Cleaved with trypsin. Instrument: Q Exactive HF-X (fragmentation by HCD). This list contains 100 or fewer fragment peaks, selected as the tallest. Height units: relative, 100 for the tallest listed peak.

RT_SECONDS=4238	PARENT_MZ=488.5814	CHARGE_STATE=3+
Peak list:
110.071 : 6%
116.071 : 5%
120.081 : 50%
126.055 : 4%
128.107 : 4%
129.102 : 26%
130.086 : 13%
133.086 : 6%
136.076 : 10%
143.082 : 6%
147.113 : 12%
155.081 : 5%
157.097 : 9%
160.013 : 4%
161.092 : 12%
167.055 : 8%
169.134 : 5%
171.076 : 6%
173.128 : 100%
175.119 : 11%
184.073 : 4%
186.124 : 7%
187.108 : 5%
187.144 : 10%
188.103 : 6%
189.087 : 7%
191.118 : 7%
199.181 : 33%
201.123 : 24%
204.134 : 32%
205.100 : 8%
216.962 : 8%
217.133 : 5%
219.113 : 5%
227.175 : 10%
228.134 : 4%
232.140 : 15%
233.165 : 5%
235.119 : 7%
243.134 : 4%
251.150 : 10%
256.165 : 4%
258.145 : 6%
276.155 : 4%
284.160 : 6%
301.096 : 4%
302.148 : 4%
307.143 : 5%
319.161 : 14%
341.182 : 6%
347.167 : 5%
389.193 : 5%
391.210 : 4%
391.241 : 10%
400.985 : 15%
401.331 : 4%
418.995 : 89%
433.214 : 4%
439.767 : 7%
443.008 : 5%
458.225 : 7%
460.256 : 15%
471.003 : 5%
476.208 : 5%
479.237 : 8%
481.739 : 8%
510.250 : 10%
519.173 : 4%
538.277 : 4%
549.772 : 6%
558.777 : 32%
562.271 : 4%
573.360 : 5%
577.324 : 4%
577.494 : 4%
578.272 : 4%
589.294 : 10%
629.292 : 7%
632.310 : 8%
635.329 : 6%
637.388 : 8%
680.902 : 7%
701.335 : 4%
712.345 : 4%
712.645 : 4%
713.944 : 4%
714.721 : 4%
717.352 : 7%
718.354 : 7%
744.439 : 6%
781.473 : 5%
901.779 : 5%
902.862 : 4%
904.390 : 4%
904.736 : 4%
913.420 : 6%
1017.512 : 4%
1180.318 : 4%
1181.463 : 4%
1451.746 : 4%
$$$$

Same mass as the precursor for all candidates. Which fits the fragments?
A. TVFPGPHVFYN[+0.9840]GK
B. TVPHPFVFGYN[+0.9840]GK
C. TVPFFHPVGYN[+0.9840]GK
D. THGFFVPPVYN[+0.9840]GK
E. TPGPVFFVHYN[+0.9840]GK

TVFPGPHVFYN[+0.9840]GK, listed as A. The number of matched b and y ions is 10 for A, 5 for B, 6 for C, 3 for D and 5 for E.

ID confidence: almost certain, 99%
Identified fragments: y1 at 147.113 | y2 at 204.134 | y3 at 319.161 | y5 at 629.292 | y7²⁺ at 433.214 | y8²⁺ at 481.739 | y9²⁺ at 510.250 | y10²⁺ at 558.777 | y11²⁺ at 632.310 | b2 at 201.123 | y1-H2O at 129.102 | y1-NH3 at 130.086 | y2-H2O at 186.124 | y2-NH3 at 187.108 | a2 at 173.128 | int(FPG) at 302.148 | int(PGPH) at 389.193 | int(GPHV) at 391.210 | int(PGPHVF) at 635.329 | immonium H at 110.071 | immonium F at 120.081 | immonium Y at 136.076